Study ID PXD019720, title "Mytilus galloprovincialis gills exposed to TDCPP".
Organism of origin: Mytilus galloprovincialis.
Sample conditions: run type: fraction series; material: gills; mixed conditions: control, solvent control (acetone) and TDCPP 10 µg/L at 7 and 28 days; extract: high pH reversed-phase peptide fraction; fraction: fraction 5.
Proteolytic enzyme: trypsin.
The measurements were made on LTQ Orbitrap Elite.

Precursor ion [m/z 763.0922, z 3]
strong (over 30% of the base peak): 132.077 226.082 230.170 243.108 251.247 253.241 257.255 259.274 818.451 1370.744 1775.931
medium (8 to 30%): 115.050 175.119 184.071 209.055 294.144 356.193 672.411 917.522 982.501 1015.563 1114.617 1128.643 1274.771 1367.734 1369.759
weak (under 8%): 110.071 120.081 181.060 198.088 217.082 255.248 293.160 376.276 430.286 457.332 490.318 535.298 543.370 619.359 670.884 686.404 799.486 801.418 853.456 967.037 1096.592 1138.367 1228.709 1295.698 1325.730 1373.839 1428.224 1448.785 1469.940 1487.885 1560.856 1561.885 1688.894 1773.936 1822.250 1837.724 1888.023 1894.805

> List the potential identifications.
NQLSELDNVK[TMT6plex]VPSVFAAAR (prob. 99%)

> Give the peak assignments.
ion	m/z
y1	175.12
y5	535.30
y8	818.45
y9	917.52
y10	1274.77
y11	1373.84
y12	1487.89
b2	243.11
b3	356.19
b10	1370.74
y8-NH3	801.42
b2-NH3	226.08
internal-DNVK[TMT6plex]	686.40
Imm-F	120.08
cleaved tag	230.17